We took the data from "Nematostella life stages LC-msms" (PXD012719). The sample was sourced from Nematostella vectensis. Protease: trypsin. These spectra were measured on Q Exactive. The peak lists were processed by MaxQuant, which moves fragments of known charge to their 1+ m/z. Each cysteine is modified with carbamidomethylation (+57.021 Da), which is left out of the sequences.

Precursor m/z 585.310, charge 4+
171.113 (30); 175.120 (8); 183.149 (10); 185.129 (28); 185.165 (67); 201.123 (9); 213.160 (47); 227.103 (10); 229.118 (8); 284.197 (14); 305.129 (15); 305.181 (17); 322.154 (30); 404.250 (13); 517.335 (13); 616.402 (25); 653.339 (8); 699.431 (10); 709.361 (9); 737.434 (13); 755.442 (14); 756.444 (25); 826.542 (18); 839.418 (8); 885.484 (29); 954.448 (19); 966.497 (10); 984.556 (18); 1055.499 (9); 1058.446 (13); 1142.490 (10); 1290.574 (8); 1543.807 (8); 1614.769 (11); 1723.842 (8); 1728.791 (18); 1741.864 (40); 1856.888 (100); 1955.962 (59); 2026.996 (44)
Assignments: y5 (737.43) | y15 (1741.86) | y16 (1856.89) | y17 (1955.96) | y18 (2027.00) | y19+++ (709.36) | b2 (213.16) | y15-H2O (1723.84) | a2 (185.17) | int VA (171.11) | int AL (185.13) | int LD-CO (201.12) | int LD (229.12) | int LVA (284.20)
Likeliest peptide: VLVAVDGSEHSHAALDWYLKK (probable)
PTMs: none | Molecular formula: C107H164N28O31 | Share of listed intensity explained: 56% | Bond coverage: 6 of 20 | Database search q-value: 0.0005 | Protein match: UspA domain-containing protein (NEMVEDRAFT_v1g242155, A7S1B4) | Position in protein: 5-25 | Organism: Nematostella vectensis | Order not shown by the fragments: V1-L2, G7-D16, W17-K21